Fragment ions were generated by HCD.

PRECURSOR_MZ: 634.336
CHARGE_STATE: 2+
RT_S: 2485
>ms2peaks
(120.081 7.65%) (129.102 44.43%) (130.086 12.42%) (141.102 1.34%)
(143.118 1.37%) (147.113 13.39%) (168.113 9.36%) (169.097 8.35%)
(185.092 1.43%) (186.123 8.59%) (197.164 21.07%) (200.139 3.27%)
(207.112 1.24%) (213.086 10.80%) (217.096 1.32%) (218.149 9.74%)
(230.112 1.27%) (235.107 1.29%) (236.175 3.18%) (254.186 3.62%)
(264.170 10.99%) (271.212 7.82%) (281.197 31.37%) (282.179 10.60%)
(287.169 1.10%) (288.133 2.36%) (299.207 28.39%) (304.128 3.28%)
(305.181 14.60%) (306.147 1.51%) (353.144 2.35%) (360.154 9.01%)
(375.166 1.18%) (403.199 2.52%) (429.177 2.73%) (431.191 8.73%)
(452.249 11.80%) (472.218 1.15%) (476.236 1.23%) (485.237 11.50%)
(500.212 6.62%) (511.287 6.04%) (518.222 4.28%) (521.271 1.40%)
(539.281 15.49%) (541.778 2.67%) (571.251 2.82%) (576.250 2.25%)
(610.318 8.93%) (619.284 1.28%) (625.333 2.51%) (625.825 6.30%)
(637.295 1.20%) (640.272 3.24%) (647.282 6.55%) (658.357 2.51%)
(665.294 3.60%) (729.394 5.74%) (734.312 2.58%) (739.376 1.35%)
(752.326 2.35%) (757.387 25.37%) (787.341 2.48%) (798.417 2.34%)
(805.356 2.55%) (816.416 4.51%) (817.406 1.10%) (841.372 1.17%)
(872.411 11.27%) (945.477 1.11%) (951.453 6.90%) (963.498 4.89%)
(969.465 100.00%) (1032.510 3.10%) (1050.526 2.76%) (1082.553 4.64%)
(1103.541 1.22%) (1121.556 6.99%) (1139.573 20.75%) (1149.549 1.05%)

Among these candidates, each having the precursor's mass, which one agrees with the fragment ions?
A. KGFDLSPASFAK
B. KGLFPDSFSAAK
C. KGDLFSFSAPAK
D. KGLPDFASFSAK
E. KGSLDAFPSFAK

The answer is KGLPDFASFSAK, option D.

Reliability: 99%
Fragment ions:
  147.113 y1
  218.149 y2
  305.181 y3
  452.249 y4
  539.281 y5
  610.318 y6
  757.387 y7
  872.411 y8
  969.465 y9
  485.237 y9²⁺
  1082.553 y10
  541.778 y10²⁺
  1139.573 y11
  186.123 b2
  299.207 b3
  511.287 b5
  658.357 b6
  729.394 b7
  816.416 b8
  963.498 b9
  1050.526 b10
  1121.556 b11
  129.102 y1-H2O
  130.086 y1-NH3
  200.139 y2-H2O
  287.169 y3-H2O
  521.271 y5-H2O
  739.376 y7-H2O
  951.453 y9-H2O
  476.236 y9-H2O²⁺
  168.113 b2-H2O
  169.097 b2-NH3
  281.197 b3-H2O
  282.179 b3-NH3
  798.417 b8-H2O
  945.477 b9-H2O
  1032.510 b10-H2O
  1103.541 b11-H2O
  271.212 a3
  625.333 p-H2O²⁺
  625.825 p-NH3²⁺
  185.092 internal PD-CO
  207.112 internal SF-CO
  213.086 internal PD
  217.096 internal SF-H2O
  235.107 internal SF
  360.154 internal PDF
  431.191 internal PDFA
  518.222 internal PDFAS
  665.294 internal PDFASF
  120.081 immonium F